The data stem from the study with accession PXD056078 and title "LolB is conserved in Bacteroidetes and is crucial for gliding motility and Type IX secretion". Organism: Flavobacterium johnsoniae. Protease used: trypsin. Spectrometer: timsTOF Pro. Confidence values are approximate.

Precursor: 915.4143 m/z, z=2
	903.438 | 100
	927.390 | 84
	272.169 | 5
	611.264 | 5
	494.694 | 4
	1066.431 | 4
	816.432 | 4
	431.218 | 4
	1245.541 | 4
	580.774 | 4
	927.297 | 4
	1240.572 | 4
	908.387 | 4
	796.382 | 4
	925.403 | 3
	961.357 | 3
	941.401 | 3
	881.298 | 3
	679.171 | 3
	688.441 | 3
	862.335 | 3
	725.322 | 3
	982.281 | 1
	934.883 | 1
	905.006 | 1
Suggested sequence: no confident match
Precursor neutral mass: 1828.814 Da